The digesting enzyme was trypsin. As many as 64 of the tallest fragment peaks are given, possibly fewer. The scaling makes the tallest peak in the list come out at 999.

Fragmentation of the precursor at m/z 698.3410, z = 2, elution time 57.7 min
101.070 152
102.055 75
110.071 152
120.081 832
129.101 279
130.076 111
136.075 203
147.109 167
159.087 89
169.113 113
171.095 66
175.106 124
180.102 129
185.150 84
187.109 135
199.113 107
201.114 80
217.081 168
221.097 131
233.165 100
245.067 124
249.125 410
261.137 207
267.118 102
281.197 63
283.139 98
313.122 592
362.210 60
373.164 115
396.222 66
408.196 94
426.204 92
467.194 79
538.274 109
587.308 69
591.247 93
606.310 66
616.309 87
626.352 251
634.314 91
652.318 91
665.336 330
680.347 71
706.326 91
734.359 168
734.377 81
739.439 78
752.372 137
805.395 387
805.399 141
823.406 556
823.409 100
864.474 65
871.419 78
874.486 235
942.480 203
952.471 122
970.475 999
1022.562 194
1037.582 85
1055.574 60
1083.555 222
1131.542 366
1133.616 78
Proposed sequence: ASHGGGVVSAFIM(ox)F (0.85); or anything else (0.15)
PTMs: oxidation on M13
Share of listed intensity explained: 50%
Bonds covered: 6 of 13
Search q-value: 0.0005
Order not shown by the fragments: A1-G6, M13-F14
Fragment annotation: {"110.071": "Imm-H", "120.081": "Imm-F", "187.109": "VS internal", "249.125": "y2-CH4SO+", "313.122": "y2+", "362.210": "y3-CH4SO+", "408.196": "y3-H2O+", "426.204": "y3+", "467.194": "b6+", "665.336": "b8+", "734.359": "b9-H2O+", "752.372": "b9+", "805.395": "b10-H2O+", "823.406": "b10+", "942.480": "a11+", "952.471": "b11-H2O+", "970.475": "b11+", "1083.555": "b12+"}